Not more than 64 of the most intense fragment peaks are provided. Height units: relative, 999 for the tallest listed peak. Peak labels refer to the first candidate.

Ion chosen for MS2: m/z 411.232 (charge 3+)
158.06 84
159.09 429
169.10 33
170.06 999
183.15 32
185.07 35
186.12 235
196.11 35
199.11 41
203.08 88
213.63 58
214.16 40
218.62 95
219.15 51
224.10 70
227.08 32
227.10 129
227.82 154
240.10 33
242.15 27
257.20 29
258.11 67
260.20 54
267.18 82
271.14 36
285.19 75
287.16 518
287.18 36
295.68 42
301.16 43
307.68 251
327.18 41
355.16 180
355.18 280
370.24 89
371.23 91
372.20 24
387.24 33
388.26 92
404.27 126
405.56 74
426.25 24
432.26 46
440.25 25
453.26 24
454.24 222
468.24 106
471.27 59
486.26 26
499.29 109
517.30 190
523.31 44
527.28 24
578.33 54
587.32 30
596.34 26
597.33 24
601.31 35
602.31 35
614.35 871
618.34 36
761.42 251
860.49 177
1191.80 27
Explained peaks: y5 614.35; immonium W 159.09; b3-17 355.18; y6 761.42; y5^2 307.68; int. GK 186.12; b4-17 454.24; y4 517.30; int. PEQ 355.16; y7 860.49; int. PE 227.10; y4-18 499.29; int. PEQL 468.24; y3 388.26; y3-17 371.23; y3-18 370.24; int. GKV 285.19; prec-17^3 405.56; int. EQ 258.11; b4 471.27; y2 260.20; int. GKVF 432.26; y9^2 523.31; b5-17^2 301.16; int. PE-28 199.11; int. QL-28 214.16; b5 618.34; b5-17 601.31; int. EQ-18 240.10; int. QL 242.15; y5-18 596.34; b3 372.20; y5-17 597.33; b4-18 453.26
Peptide: WGKVFPEQLK
Confidence in the match: confident, 99%
Chemical formula: C60H90N14O14
Calculated mass: 1230.6761 Da
Share of listed intensity explained: 60%
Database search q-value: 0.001
Neutral mass: 1230.674 Da
Stretches of unproven order: G2-K3, L9-K10

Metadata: Species sampled: Campylobacter jejuni. Sample conditions: material: bacterial colonies isolated from retail chicken meat; medium: selective agar, microaerobic, 37 °C; extract: whole-cell lysate, in-gel trypsin digest. Proteins were cut into peptides with trypsin. Instrument for these spectra: Orbitrap Exploris 240.